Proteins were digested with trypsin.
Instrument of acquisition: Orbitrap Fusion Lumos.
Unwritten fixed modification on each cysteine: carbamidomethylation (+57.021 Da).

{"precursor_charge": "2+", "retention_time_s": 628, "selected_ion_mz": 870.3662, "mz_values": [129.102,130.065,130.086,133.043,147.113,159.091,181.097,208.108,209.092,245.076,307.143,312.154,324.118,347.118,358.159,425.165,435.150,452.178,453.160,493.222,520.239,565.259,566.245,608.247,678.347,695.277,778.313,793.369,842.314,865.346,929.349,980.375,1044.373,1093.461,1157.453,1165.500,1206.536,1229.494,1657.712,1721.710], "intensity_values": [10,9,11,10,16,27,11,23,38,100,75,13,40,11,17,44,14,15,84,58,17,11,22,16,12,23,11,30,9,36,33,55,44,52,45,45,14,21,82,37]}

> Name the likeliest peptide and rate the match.
QPDELLDSM(+15.99)SDWCK (99%)

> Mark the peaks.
[(129.102, "y1-18"), (130.086, "y1-17"), (133.043, "C(cam) immonium"), (147.113, "y1"), (159.091, "W immonium"), (208.108, "b2-18"), (209.092, "b2-17"), (245.076, "DE internal"), (307.143, "y2"), (324.118, "b3-17"), (347.118, "WC internal"), (358.159, "DEL internal"), (452.178, "b4-18"), (453.160, "b4-17"), (493.222, "y3"), (565.259, "b5-18"), (566.245, "b5-17"), (608.247, "y4"), (678.347, "b6-18"), (695.277, "y5"), (778.313, "y6-64"), (793.369, "b7-18"), (842.314, "y6"), (865.346, "y7-64"), (929.349, "y7"), (980.375, "y8-64"), (1044.373, "y8"), (1093.461, "y9-64"), (1157.453, "y9"), (1206.536, "y10-64"), (1229.494, "b11-18")]

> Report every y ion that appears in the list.
y1, y2, y3, y4, y5, y6, y7, y8 and y9.

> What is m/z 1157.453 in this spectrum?
The ion observed at m/z 1157.453 is y9. It represents the last 9 residues (LDSMSDWCK), charge 1+.

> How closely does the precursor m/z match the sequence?
0.0 ppm, based on a calculated m/z of 870.3662.

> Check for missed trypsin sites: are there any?
Zero.